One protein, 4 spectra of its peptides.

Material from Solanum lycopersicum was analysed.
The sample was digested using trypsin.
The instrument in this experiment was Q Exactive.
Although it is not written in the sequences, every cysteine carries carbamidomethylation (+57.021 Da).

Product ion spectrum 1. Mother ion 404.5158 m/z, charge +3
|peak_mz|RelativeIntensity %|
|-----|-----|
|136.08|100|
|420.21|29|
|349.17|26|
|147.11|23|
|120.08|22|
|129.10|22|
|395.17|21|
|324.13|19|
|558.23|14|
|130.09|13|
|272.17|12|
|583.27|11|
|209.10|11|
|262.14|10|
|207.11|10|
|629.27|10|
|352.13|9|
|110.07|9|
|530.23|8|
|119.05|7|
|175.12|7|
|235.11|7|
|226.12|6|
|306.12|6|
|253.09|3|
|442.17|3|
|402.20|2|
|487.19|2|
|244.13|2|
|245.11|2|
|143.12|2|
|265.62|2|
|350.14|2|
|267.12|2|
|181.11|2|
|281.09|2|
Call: AHDAYAYASDK (prob. 0.99)
Fragment ions: 110.07: immonium H, 129.10: y1-H2O, 130.09: y1-NH3, 136.08: immonium Y, 147.11: y1, 181.11: a2, 207.11: int(AY-CO), 209.10: b2, 235.11: int(AY), 244.13: y2-H2O, 245.11: y2-NH3, 253.09: int(HD), 262.14: y2, 306.12: b3-H2O, 324.13: b3, 349.17: y3, 395.17: b4, 402.20: y4-H2O, 420.21: y4, 487.19: int(HDAY), 530.23: a5, 558.23: b5, 583.27: y5, 629.27: b6

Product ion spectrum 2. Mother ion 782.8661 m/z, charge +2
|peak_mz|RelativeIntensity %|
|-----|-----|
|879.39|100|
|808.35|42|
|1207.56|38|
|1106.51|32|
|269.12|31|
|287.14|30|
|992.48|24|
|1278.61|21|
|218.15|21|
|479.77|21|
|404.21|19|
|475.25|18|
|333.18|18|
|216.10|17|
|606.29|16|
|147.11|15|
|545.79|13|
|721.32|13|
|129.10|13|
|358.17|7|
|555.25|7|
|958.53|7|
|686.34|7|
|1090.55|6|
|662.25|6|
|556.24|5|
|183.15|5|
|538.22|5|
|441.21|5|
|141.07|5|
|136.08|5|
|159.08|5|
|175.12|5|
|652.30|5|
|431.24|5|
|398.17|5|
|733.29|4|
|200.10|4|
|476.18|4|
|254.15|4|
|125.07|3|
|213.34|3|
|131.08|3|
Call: ASQATNIASDMAADAK (prob. 0.99)
Fragment ions: 129.10: y1-H2O, 131.08: a2, 141.07: b2-H2O, 147.11: y1, 159.08: b2, 200.10: int(QA), 216.10: int(SQ), 218.15: y2, 269.12: b3-H2O, 287.14: b3, 333.18: y3, 358.17: b4, 404.21: y4, 441.21: b5-H2O, 475.25: y5, 555.25: b6-H2O, 556.24: b6-NH3, 606.29: y6, 686.34: b7, 721.32: y7, 808.35: y8, 879.39: y9, 992.48: y10, 1106.51: y11, 1207.56: y12, 1278.61: y13

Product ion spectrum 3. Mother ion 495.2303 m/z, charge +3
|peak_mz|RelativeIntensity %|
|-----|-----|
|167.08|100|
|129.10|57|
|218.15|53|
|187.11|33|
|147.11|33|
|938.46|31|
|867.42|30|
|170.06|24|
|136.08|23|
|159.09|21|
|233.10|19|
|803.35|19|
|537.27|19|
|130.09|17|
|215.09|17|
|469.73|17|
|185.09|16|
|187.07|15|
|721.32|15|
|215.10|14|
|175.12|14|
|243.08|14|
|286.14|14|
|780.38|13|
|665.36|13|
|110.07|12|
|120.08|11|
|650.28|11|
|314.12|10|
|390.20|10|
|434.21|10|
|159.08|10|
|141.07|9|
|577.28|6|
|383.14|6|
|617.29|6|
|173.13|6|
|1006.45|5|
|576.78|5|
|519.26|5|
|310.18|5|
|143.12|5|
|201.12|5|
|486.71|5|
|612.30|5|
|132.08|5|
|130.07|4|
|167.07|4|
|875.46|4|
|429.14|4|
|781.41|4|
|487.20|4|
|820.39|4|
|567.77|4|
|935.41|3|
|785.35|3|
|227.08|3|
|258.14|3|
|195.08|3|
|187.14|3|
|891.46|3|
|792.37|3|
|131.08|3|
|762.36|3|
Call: EMADVASDKFGDAK (prob. 0.99)
Fragment ions: 120.08: immonium F, 129.10: y1-H2O, 130.09: y1-NH3, 147.11: y1, 201.12: y2-NH3, 218.15: y2, 233.10: a2, 243.08: b2-H2O, 258.14: int(VAS), 286.14: int(ADV), 314.12: b3-H2O, 390.20: y4, 429.14: b4-H2O, 434.21: y8²⁺, 469.73: y9²⁺, 519.26: y10²⁺, 537.27: y5, 567.77: y11-H2O²⁺, 576.78: y11²⁺, 577.28: y11²⁺ M+1, 612.30: y12²⁺, 665.36: y6, 780.38: y7, 867.42: y8, 938.46: y9

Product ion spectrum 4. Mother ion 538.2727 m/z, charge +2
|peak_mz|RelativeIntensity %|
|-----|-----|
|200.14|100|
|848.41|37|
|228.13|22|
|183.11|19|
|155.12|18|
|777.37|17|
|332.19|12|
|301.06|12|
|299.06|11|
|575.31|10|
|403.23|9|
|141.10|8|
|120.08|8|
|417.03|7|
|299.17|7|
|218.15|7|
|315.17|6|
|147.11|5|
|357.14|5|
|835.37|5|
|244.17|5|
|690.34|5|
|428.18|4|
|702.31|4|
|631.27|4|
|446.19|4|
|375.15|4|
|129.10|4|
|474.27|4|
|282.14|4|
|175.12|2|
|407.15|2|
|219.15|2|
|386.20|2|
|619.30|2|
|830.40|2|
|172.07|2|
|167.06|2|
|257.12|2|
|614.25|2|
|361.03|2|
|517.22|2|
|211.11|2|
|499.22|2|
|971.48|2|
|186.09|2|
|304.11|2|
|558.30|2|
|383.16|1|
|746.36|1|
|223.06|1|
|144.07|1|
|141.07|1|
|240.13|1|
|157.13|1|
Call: NIASDTAANAK (prob. 0.99)
Fragment ions: 129.10: y1-H2O, 147.11: y1, 186.09: int(AN), 200.14: a2, 211.11: b2-NH3, 218.15: y2, 228.13: b2, 257.12: int(AAN), 282.14: b3-NH3, 299.17: b3, 304.11: int(SDT), 315.17: y3-NH3, 332.19: y3, 375.15: int(ASDT), 386.20: b4, 403.23: y4, 474.27: y5, 575.31: y6, 690.34: y7, 777.37: y8, 830.40: y9-H2O, 848.41: y9

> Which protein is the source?
Uncharacterized protein (A0A3Q7F9L2).

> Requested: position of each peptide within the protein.
EMADVASDKFGDAK (158-171), NIASDTAANAK (242-252), AHDAYAYASDK (270-280), ASQATNIASDMAADAK (281-296).

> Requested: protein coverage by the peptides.
The sequence coverage is 52 of 458 residues, equal to 11%.